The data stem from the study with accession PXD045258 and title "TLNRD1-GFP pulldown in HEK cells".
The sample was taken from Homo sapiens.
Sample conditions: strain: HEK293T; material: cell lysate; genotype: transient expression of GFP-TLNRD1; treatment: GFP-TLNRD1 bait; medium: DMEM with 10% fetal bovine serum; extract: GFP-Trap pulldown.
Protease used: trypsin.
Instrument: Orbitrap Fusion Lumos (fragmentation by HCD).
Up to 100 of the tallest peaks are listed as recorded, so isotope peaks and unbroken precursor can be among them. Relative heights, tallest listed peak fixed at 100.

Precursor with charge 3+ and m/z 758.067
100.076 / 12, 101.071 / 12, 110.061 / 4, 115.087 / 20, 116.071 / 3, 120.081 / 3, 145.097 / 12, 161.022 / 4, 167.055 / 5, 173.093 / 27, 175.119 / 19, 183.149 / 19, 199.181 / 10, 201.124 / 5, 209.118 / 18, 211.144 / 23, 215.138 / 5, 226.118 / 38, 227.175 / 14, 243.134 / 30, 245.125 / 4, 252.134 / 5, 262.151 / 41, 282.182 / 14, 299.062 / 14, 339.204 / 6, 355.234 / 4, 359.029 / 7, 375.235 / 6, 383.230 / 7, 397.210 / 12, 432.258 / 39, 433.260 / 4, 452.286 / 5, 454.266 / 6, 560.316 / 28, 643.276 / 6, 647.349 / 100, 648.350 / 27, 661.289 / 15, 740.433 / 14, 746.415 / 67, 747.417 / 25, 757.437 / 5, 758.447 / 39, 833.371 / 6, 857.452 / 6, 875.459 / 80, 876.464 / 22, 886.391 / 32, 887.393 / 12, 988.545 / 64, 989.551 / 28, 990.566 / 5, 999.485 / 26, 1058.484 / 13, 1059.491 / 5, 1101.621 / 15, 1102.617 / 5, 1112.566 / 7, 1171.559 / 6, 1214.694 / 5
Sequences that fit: {"ATPLADM[+31.9898]TPQLLLEVSQGLSR": "85%", "something else": "15%"}
Molecular formula: C97H166N26O34S
Monoisotopic mass: 2271.1780 Da
Explained intensity: 79%
Bonds covered: 15 of 20
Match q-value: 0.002
Protein match: Talin rod domain-containing protein 1 (TLNRD1, Q9H1K6)
Residues: 169-189
What each peak is: Q immonium = 101.07 | a2 = 145.10 | b2 = 173.09 | y1 = 175.12 | internal PL-CO = 183.15 | internal LL-CO = 199.18 | internal LS = 201.12 | internal PL = 211.14 | internal LE-CO = 215.14 | internal PQ = 226.12 | internal LL = 227.18 | internal LE = 243.13 | y2-NH3 = 245.13 | b3-H2O = 252.13 | y2 = 262.15 | internal PLA = 282.18 | internal PQL = 339.20 | a4 = 355.23 | y3 = 375.24 | b4 = 383.23 | internal PLAD = 397.21 | y4 = 432.26 | y4 M+1 = 433.26 | internal PQLL = 452.29 | b5 = 454.27 | y5 = 560.32 | y6 = 647.35 | y6 M+1 = 648.35 | internal PLADM[+31.9898]T = 661.29 | y7 = 746.42 | y7 M+1 = 747.42 | b8 = 833.37 | y8-H2O = 857.45 | y8 = 875.46 | y8 M+1 = 876.46 | y9 = 988.55 | y9 M+1 = 989.55 | b10 = 1058.48 | b10 M+1 = 1059.49 | y10 = 1101.62 | y10 M+1 = 1102.62 | b11 = 1171.56